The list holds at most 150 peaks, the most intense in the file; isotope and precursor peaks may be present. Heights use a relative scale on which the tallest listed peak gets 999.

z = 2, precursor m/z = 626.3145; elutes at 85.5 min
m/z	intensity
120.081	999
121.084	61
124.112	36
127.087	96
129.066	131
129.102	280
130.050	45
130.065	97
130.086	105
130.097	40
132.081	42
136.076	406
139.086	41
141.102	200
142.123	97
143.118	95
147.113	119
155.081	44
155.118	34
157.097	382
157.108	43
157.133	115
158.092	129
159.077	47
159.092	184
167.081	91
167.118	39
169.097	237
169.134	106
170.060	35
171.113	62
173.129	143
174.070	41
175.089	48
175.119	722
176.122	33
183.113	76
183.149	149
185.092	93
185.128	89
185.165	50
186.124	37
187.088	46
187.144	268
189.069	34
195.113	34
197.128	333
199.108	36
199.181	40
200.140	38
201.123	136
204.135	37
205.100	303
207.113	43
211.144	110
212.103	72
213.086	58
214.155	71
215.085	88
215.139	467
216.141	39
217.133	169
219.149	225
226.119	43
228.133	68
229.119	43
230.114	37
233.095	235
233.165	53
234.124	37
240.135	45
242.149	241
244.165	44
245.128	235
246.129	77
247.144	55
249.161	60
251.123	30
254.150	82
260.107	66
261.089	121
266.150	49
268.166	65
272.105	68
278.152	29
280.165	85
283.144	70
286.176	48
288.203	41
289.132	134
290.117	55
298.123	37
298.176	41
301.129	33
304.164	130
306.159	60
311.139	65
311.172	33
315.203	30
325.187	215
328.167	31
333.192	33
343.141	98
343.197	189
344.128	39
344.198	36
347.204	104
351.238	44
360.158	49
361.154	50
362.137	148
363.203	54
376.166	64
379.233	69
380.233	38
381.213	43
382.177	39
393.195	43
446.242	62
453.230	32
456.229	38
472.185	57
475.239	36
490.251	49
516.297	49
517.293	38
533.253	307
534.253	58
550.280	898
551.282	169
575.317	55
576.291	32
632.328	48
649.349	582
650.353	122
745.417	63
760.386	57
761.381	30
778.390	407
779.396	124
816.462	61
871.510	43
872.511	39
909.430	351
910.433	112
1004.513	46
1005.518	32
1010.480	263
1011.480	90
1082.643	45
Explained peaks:
175.119	y1 +R
306.159	y2 +M
453.230	y3 +F
550.280	y4 +P
649.349	y5 +V
778.390	y6 +E
909.430	y7 +M
1010.480	y8 +T
129.066	b2 +GA
242.149	b3 +I
343.197	b4 +T
157.108	y1-H2O
158.092	y1-NH3
289.132	y2-NH3
533.253	y4-NH3
632.328	y5-NH3
760.386	y6-H2O
325.187	b4-H2O
456.229	b5-H2O
214.155	a3
315.203	a4
268.166	internal AIT-H2O
286.176	internal AIT
344.128	internal TME-H2O
344.198	internal VPF
360.158	internal MEV
362.137	internal TME
376.166	internal PFM
475.239	internal VPFM
120.081	Imm-F
121.084	Imm-F M+1
176.122	y1 M+1
534.253	y4-NH3 M+1
551.282	y4 M+1
650.353	y5 M+1
779.396	y6 M+1
910.433	y7 M+1
1011.480	y8 M+1
What it could be:
#1 GAITMEVPFMR | 99%
Modified residues: none | Molecular formula: C55H90N14O15S2 | Monoisotopic mass: 1250.6152 Da | Error: -0.6 ppm | Bonds covered: 9 of 10 | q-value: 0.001 | Protein match: Malate synthase (ACCUM_0476, A0A5S4EKE7) | Location: 297-307 | Residues the ladder does not order: G1-A2

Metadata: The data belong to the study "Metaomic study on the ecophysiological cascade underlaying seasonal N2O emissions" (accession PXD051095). The sample: organism: wastewater treatment plant microbial community; extract: total protein, tryptic peptides. Peptides were produced with trypsin as the protease. Precursors were fragmented using HCD; instrument: Q Exactive Plus.